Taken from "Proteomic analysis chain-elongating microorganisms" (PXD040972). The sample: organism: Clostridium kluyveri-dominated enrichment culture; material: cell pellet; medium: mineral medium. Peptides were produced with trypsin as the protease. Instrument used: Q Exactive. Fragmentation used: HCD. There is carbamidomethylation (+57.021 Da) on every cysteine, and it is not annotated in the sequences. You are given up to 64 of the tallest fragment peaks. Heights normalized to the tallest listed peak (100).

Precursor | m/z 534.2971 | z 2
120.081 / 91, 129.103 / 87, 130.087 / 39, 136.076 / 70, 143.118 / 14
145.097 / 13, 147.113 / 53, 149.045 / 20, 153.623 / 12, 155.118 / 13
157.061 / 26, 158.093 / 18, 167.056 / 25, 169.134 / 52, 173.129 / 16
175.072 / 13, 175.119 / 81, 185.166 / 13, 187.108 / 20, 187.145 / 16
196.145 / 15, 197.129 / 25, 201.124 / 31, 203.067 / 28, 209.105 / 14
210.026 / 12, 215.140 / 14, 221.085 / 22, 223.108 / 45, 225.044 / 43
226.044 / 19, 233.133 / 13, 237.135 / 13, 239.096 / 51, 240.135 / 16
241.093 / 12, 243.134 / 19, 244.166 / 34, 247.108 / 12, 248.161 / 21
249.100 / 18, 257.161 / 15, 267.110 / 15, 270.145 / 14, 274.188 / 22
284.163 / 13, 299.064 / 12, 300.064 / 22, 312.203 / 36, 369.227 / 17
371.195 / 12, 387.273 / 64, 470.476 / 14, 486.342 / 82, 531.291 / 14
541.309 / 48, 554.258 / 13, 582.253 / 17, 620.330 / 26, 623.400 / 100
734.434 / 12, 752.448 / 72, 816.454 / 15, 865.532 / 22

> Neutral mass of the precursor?
From (m/z − 1.00728) × 2 we get 1066.580 Da.

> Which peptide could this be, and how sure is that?
SDIEHVLVR
Certainty: 0.99
Next best: none in contention

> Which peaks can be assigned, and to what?
y1-NH3: 158.093
a2: 175.072
y1: 175.119
b2: 203.067
y2-NH3: 257.161
y2: 274.188
y5^2: 312.203
y3: 387.273
y4: 486.342
a5: 554.258
b5: 582.253
y5: 623.400
y6-H2O: 734.434
y6: 752.448
y7: 865.532